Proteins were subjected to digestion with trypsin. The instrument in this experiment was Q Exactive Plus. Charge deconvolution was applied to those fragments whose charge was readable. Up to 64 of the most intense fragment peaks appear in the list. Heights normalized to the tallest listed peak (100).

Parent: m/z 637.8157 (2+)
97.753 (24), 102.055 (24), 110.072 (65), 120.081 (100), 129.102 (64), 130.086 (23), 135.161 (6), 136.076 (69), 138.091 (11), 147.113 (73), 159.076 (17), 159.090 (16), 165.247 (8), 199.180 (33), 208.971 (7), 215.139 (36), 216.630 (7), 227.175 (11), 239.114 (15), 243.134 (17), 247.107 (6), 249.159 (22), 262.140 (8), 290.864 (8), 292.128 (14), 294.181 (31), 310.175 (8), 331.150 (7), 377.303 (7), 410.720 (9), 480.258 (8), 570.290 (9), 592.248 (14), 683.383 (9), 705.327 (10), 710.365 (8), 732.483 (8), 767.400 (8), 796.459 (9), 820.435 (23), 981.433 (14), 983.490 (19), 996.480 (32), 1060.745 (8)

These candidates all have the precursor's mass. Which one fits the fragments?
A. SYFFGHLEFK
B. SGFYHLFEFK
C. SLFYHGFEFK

B, sequence SGFYHLFEFK. The matched b and y ions number 3 for A, 11 for B and 5 for C.

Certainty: 0.99
Assigned peaks:
immonium E 102.055
immonium H 110.072
immonium F 120.081
y1-H2O 129.102
y1-NH3 130.086
immonium Y 136.076
y1 147.113
b3 292.128
y2 294.181
y6^2+ 410.720
y4 570.290
b5 592.248
y5 683.383
b6 705.327
y6 820.435
b8 981.433
y7 983.490